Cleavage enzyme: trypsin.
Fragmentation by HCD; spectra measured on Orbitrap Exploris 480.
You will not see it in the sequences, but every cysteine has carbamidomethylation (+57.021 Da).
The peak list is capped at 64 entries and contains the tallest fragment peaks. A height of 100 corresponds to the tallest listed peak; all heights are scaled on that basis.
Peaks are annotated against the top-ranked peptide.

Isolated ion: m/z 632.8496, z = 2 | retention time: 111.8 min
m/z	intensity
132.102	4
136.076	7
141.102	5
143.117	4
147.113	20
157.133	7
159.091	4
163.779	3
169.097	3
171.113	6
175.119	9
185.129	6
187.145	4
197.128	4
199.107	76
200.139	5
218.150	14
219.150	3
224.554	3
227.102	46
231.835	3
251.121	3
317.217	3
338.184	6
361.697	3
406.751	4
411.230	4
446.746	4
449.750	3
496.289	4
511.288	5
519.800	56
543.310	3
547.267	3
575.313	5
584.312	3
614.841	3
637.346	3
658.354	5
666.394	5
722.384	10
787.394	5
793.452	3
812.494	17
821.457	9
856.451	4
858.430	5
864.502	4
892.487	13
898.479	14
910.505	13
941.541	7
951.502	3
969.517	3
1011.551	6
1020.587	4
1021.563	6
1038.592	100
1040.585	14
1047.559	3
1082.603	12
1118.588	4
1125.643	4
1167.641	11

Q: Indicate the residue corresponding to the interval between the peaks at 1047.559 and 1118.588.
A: The step is 71.029; alanine (A) has residue mass 71.037 and matches it.

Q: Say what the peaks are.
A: 147.113: y(1) | 218.150: y(2) | 317.217: y(3) | 543.310: y(5) | 812.494: y(7) | 406.751: y(7) 2+ | 941.541: y(8) | 1038.592: y(9) | 519.800: y(9) 2+ | 1167.641: y(10) | 584.312: y(10) 2+ | 227.102: b(2) | 722.384: b(6) | 361.697: b(6) 2+ | 1047.559: b(9) | 1118.588: b(10) | 200.139: y(2)-H2O | 1020.587: y(9)-H2O | 1021.563: y(9)-NH3 | 511.288: y(9)-NH3 2+ | 575.313: y(10)-H2O 2+ | 199.107: a(2) | 143.117: internal-VA-CO | 171.113: internal-VA | 496.289: internal-PEIR

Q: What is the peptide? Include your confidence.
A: {"PEPEIRPEVAK": "almost certain"}

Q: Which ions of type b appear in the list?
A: b2, b6, b9 and b10.

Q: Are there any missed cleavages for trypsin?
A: None present.